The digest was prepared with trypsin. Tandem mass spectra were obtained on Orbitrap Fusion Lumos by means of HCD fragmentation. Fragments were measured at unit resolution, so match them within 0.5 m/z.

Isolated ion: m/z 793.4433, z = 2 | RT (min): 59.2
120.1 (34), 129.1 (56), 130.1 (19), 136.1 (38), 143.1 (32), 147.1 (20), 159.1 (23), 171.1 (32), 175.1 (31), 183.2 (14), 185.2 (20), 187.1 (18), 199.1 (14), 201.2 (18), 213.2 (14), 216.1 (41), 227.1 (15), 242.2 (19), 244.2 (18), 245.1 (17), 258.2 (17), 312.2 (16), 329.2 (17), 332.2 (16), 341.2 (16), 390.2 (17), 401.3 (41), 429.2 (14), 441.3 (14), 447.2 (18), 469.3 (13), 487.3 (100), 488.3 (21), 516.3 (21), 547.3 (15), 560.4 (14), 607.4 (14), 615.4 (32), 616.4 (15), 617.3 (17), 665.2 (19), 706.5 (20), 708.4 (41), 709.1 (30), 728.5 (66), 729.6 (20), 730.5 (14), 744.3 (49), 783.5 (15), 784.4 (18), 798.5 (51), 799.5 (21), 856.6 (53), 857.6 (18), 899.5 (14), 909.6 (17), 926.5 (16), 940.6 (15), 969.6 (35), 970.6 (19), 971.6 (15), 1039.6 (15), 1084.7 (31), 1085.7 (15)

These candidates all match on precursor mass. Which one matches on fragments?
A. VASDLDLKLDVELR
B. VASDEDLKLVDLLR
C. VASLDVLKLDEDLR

Option: B; peptide: VASDEDLKLVDLLR. Matches (b and y ions) = 9 for A, 19 for B and 7 for C.

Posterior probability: 99%
Annotation: {"a2": 143.1, "b2": 171.1, "y1": 175.1, "b3": 258.2, "y3": 401.3, "y4": 516.3, "y10^2": 607.4, "y5": 615.4, "y5 isotope": 616.4, "b6": 617.3, "y11^2": 665.2, "y12^2": 708.4, "y6": 728.5, "y6 isotope": 729.6, "y13^2": 744.3, "precursor-H2O^2": 784.4, "y7": 856.6, "y7 isotope": 857.6, "y8": 969.6, "y8 isotope": 970.6, "y9": 1084.7, "y9 isotope": 1085.7}